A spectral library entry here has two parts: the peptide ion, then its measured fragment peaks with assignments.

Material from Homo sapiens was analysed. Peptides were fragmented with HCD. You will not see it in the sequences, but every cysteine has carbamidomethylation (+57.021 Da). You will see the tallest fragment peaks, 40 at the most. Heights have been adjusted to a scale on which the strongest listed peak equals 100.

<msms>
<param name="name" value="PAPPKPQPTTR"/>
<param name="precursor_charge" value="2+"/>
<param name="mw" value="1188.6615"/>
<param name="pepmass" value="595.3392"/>
<mzs>129.101 141.102 169.097 226.155 285.009 323.208 350.191 355.070 357.067 414.236 462.766 474.265 511.294 546.810 699.378 785.899 827.479 924.528 1021.574 1022.594</mzs>
<intensities>2.6 3.2 5.7 4.3 1.5 6.1 2.0 3.6 5.0 2.5 7.2 1.9 100.0 3.6 17.7 1.5 1.5 11.7 4.9 2.1</intensities>
<ann>"" "a2" "b2" "internal-PK" "" "internal-PPK" "y6++" "" "" "y7++" "y8++" "y4" "y9++" "y10++" "y6" "" "y7" "y8" "y9" ""</ann>
</msms>
Probability: 99%

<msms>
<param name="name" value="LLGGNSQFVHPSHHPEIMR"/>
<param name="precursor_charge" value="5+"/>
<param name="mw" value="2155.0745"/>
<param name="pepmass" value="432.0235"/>
<mzs>157.062 166.062 175.120 185.128 199.108 199.181 217.135 219.149 227.103 227.176 230.096 235.120 237.135 246.128 258.092 259.144 275.126 304.140 316.125 322.151 323.176 340.186 384.204 391.705 414.208 419.246 420.233 459.210 466.280 469.729 517.283 548.286 552.277 628.316 645.341 782.401 919.461 924.495 1006.492 1103.544</mzs>
<intensities>6.8 7.1 19.3 8.5 8.3 22.7 8.4 5.6 16.2 8.0 6.8 11.6 8.6 6.9 18.3 7.2 8.1 8.1 5.4 5.6 14.9 7.1 9.2 8.1 7.1 15.7 10.6 9.8 9.1 9.0 29.4 15.0 24.0 6.1 100.0 22.5 6.4 11.5 6.4 12.3</intensities>
<ann>"" "" "y1" "" "internal-PE-CO" "a2" "" "" "internal-PE" "b2" "" "internal-HP" "internal-VH" "" "" "" "internal-HH" "internal-HPS-H2O" "internal-GGNS" "internal-HPS" "y5++" "internal-PEI" "internal-FVH" "y6++" "y10+++" "y3" "" "internal-HPSH" "" "" "" "y4" "y9++" "y5-NH3" "y5" "y6" "y7" "" "y8" "y9"</ann>
</msms>
Probability: 99%